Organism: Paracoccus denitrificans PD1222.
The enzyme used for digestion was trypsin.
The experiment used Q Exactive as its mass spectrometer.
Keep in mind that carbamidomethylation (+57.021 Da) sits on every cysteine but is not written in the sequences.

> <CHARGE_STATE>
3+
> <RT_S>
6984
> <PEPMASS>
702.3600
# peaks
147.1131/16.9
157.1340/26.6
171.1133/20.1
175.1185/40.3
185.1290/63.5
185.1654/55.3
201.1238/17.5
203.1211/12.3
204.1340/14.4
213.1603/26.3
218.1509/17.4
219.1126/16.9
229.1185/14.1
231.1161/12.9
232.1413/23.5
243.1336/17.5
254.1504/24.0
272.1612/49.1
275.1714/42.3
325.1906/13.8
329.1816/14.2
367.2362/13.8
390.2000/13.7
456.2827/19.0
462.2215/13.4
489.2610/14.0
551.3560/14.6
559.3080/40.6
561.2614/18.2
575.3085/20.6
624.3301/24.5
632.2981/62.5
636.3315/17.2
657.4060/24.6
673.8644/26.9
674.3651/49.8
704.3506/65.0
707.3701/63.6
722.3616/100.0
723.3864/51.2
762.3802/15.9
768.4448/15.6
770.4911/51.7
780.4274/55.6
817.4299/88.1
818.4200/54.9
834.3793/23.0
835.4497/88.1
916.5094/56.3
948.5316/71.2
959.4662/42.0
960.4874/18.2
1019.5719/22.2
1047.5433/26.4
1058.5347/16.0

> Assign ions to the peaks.
147.11 (y(1)+) | 185.17 (a(2)+) | 201.12 (y(2)-NH3+) | 213.16 (b(2)+) | 218.15 (y(2)+) | 329.18 (y(3)-H2O+) | 462.22 (y(4)+) | 575.31 (y(5)+) | 704.35 (y(6)+) | 817.43 (y(7)+) | 916.51 (y(8)+) | 959.47 (b(9)+) | 1047.54 (y(9)+) | 1058.53 (b(10)+)

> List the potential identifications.
IVSTSQEVDVMVLEIDEAK
Probability correct: 0.99
Could also be: n/a

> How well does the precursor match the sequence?
We calculate m/z 702.3609, so the error is -1.3 ppm.